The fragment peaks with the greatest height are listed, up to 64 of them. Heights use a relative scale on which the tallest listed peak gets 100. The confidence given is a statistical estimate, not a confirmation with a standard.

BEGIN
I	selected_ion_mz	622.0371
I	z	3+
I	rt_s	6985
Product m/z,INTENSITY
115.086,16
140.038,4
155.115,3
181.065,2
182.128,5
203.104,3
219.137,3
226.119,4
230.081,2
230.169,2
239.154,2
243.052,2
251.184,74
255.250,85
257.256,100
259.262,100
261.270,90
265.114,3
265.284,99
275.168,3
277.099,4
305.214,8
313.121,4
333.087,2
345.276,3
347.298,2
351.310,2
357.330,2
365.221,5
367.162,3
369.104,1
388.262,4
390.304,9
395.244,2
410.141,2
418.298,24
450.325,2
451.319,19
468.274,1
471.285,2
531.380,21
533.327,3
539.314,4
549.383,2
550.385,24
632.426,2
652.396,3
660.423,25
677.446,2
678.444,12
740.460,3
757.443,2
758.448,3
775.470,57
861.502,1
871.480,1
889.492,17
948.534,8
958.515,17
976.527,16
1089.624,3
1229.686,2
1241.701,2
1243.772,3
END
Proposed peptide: [TMTpro]-ILEDNSIPQVK[TMTpro] (almost certain, 99%)
Modified residues: a TMTpro tag on the N-terminus and a TMTpro tag on K11
Precursor mass error: -3.6 ppm
Bonds covered: 8 of 10
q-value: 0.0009
Precursor neutral mass: 1863.089 Da
Order not shown by the fragments: D4-N5, I7-P8
What each peak is:
305.214,whole tag
390.304,a(1)
418.298,b(1)
451.319,y(1)
531.380,b(2)
550.385,y(2)
632.426,a(3)
660.423,b(3)
678.444,y(3)
757.443,b(4)-H2O
861.502,a(5)
871.480,b(5)-H2O
889.492,b(5)
948.534,a(6)
958.515,b(6)-H2O
976.527,b(6)

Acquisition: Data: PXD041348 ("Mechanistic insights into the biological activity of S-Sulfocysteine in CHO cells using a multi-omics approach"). This sample is of Cricetulus griseus origin. Sample conditions: run type: fraction series; strain: CHO-K1 GS; material: cells; extract: tryptic peptides, high pH reversed-phase fraction; fraction: fraction 3. Proteins were digested with trypsin. Instrument | timsTOF Pro.